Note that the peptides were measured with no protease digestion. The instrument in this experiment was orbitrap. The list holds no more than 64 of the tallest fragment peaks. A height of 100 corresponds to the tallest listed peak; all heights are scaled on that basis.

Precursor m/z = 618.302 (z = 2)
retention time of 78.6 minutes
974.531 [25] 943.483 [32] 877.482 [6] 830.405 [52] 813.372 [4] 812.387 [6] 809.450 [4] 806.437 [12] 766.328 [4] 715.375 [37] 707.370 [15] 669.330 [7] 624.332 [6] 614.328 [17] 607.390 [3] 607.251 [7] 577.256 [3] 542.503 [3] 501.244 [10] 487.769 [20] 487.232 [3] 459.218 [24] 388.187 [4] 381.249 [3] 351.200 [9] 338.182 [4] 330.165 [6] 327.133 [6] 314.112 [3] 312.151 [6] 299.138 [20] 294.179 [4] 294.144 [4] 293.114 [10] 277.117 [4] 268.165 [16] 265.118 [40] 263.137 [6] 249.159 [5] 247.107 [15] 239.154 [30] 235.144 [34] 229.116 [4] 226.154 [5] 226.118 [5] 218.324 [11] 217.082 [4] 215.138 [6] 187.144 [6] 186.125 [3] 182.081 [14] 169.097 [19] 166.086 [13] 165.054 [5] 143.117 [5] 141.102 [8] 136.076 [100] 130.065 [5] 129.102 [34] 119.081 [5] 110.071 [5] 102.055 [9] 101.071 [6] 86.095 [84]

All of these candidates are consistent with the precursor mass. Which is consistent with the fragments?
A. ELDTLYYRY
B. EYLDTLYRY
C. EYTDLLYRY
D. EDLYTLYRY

Best fit: B

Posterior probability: 99%
Ion assignments:
- y1, 182.081
- y2, 338.182
- y3, 501.244
- y4, 614.328
- y5, 715.375
- y6, 830.405
- y7, 943.483
- b2, 293.114
- y6-H2O, 812.387
- y6-NH3, 813.372
- b3-H2O, 388.187
- a1, 102.055
- a2, 265.118
- internal TL-CO, 187.144
- internal TL, 215.138
- internal DT, 217.082
- internal LD, 229.116
- internal LDT, 330.165
- immonium L/I, 86.095
- immonium Y, 136.076